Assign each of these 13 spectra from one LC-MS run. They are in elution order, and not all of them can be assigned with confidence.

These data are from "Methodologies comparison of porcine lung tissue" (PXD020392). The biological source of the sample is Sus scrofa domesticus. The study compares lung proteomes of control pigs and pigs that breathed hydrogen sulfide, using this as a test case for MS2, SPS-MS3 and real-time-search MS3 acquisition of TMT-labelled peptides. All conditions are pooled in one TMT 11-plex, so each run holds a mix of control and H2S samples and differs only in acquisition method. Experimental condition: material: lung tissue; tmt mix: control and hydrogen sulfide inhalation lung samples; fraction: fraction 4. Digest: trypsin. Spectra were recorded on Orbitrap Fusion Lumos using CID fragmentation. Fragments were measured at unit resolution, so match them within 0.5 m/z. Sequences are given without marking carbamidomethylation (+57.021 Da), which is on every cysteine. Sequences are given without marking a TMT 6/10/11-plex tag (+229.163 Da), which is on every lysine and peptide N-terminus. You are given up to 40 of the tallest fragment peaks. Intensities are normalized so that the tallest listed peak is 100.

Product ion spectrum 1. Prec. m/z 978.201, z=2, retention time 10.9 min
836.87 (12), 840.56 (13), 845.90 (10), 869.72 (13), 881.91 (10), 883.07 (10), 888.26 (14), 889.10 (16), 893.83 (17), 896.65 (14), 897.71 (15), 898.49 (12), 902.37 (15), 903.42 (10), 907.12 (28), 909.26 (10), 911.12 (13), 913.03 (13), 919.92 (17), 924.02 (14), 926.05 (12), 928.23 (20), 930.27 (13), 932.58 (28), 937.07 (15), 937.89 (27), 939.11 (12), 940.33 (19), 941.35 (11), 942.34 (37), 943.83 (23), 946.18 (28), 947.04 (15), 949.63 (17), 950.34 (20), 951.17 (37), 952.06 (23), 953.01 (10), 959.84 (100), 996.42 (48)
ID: unassigned
Precursor neutral mass: 1954.387 Da

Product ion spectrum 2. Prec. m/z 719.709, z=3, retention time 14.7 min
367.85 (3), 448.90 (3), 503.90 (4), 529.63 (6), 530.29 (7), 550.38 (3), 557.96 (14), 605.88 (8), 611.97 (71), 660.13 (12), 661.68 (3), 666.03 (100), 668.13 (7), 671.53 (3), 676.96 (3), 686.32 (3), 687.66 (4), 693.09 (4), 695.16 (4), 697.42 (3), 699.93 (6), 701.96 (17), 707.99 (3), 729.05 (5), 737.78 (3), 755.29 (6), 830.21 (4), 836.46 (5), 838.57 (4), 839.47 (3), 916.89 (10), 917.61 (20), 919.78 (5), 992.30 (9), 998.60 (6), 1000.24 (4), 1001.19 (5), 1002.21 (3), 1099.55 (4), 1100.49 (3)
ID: unknown
Precursor neutral mass: 2156.105 Da

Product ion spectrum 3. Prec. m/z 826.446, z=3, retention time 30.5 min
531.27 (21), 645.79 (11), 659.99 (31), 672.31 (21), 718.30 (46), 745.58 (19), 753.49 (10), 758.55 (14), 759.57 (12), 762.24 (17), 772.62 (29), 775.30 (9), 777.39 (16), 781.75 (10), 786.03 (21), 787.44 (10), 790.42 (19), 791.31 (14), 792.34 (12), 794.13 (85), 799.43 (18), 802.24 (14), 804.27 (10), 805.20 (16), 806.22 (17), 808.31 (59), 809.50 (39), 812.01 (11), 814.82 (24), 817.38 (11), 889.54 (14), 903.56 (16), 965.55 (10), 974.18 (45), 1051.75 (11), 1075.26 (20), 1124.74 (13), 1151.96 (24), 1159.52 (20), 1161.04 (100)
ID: VSDNTTNKPTECPQAK
Conf.: 90%
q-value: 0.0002
Precursor neutral mass: 2476.316 Da
Ions assigned: 531.27 is b3, 659.99 is b8++, 672.31 is y4, 903.56 is b12++, 974.18 is y13++, 1051.75 is b15++, 1075.26 is y15++, 1159.52 is y8

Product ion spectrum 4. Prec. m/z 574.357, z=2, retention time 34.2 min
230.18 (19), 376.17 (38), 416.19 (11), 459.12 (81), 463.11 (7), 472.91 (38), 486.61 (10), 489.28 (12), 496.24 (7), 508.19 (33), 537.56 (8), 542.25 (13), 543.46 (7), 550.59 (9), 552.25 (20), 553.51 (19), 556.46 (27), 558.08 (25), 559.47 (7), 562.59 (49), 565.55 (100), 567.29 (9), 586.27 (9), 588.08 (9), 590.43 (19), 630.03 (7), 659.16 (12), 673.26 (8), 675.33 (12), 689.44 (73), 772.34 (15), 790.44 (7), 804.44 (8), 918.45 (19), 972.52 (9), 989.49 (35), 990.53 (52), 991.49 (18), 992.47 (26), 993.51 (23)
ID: GGDVTLK
Conf.: 99%
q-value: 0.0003
Precursor neutral mass: 1146.699 Da
Ions assigned: 376.17 is y1, 459.12 is b3, 489.28 is y2, 558.08 is b4, 565.55 is prec-H2O++, 590.43 is y3, 659.16 is b5, 689.44 is y4, 772.34 is b6, 804.44 is y5

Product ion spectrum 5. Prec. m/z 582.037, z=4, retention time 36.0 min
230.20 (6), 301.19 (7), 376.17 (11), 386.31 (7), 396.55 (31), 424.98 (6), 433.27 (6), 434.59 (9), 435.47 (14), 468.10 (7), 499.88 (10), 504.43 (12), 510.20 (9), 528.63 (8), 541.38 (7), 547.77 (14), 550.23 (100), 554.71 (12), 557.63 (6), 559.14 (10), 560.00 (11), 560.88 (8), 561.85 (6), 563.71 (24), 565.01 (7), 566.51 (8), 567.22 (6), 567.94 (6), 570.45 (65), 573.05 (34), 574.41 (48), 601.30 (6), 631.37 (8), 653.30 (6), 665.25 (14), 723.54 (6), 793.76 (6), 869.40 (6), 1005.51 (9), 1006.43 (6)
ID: not identified
Precursor neutral mass: 2324.119 Da

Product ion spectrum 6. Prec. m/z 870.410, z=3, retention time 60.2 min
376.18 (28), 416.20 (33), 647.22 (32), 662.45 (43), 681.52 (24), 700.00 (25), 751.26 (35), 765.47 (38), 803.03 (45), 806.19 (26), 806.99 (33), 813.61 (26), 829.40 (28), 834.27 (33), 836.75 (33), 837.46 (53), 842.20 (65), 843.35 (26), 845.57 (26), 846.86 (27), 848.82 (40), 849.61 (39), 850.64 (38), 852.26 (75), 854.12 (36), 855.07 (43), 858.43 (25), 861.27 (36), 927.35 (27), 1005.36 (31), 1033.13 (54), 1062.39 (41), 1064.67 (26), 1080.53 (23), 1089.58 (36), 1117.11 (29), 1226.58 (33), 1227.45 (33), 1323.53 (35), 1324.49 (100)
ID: GGPGSECAEWTWGPCTPSSK
Conf.: 60%
Precursor neutral mass: 2608.208 Da
Ions assigned: 376.18 is y1, 647.22 is y4, 681.52 is b11++, 765.47 is b12-H2O++, 803.03 is b13++, 927.35 is b8-H2O, 1005.36 is y7, 1062.39 is y8

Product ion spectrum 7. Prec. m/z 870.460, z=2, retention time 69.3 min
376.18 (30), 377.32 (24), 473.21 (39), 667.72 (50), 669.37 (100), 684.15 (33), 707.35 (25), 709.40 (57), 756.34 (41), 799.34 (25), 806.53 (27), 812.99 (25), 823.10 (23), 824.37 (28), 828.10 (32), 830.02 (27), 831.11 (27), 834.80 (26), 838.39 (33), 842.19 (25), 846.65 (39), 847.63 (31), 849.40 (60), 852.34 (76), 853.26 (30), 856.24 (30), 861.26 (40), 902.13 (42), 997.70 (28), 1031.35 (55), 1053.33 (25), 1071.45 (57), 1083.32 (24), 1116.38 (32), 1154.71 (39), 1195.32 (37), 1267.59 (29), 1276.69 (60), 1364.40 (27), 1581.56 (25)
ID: no peptide assigned
Precursor neutral mass: 1738.905 Da

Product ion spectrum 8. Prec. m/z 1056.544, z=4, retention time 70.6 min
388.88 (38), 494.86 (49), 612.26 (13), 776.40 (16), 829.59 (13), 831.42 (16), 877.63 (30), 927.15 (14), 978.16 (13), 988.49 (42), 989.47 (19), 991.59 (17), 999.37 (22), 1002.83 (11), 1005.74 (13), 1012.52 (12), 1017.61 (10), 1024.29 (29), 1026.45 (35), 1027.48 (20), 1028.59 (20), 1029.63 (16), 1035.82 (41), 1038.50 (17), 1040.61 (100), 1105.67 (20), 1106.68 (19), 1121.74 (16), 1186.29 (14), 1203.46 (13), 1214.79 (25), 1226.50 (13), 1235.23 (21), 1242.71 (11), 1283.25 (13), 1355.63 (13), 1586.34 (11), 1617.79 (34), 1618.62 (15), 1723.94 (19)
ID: no confident match
Precursor neutral mass: 4222.147 Da

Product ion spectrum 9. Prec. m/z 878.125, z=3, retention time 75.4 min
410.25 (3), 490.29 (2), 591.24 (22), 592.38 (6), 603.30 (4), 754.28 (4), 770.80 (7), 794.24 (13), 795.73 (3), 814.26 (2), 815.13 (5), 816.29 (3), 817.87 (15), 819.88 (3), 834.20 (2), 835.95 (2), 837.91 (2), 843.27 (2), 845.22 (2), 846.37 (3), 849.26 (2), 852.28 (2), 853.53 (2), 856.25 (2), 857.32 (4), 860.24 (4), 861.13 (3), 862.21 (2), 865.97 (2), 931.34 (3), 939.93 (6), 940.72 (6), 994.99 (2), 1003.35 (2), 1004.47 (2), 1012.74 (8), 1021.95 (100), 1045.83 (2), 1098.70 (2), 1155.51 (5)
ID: unknown
Precursor neutral mass: 2631.353 Da

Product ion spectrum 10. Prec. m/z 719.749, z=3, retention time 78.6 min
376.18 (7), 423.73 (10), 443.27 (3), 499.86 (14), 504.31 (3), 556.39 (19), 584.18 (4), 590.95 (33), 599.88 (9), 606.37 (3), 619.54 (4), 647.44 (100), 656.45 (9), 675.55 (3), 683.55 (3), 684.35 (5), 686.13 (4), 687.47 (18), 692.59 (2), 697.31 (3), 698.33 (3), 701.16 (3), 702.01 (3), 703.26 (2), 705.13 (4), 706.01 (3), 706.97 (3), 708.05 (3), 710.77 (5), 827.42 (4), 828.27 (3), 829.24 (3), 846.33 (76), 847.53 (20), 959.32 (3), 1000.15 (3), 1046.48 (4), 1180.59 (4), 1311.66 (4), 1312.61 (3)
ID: SDPTVVGILSIPNMQK
Conf.: 90%
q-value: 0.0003
Precursor neutral mass: 2156.225 Da
Ions assigned: 376.18 is y1, 423.73 is y5++, 499.86 is b8++, 504.31 is y2, 556.39 is b9++, 590.95 is b10-H2O++, 599.88 is b10++, 647.44 is b11-H2O++, 656.45 is b11++ or y10-H2O++, 827.42 is b14++, 846.33 is y5, 847.53 is y5 iso1, 959.32 is y6, 1046.48 is y7, 1180.59 is b10-H2O, 1311.66 is b11

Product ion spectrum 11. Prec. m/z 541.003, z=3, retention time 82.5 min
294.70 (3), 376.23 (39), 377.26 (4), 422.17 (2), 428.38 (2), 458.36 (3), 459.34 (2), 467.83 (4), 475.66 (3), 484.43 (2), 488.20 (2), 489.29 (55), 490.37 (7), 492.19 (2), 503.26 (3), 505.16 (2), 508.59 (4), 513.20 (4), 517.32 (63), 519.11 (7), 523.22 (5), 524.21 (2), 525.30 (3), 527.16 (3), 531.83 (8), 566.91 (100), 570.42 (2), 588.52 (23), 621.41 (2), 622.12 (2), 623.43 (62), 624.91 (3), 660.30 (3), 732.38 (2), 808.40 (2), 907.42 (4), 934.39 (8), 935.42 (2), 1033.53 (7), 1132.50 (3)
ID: LFEISDVVIK
Conf.: 98%
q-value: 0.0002
Precursor neutral mass: 1619.987 Da
Ions assigned: 294.70 is y3++, 376.23 is y1, 377.26 is y1 iso1, 467.83 is b6++, 489.29 is y2, 517.32 is b7++, 570.42 is y3-H2O, 588.52 is y3, 623.43 is b9++, 732.38 is b4, 934.39 is b6, 935.42 is b6 iso1, 1033.53 is b7, 1132.50 is b8

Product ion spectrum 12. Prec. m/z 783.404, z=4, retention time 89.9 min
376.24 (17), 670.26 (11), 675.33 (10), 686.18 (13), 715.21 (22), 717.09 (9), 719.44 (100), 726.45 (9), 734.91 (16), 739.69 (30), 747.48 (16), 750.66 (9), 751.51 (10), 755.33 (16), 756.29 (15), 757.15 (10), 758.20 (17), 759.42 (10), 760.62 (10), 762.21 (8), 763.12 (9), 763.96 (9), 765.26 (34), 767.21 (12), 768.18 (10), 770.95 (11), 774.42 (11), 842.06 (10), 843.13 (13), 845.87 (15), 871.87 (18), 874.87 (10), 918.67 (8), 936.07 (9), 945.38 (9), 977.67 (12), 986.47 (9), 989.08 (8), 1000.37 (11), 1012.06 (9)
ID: not identified
Precursor neutral mass: 3129.587 Da

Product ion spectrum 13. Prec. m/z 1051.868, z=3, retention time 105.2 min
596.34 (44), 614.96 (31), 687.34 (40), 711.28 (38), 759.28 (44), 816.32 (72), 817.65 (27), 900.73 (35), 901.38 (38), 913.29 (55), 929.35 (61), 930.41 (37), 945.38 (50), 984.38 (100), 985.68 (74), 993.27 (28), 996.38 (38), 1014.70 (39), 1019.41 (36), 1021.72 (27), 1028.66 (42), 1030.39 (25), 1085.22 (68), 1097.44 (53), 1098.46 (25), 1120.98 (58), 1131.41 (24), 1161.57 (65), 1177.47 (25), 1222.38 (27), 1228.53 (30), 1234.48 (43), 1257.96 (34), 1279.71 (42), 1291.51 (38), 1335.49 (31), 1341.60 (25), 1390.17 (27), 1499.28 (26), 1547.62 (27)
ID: none found
Precursor neutral mass: 3152.582 Da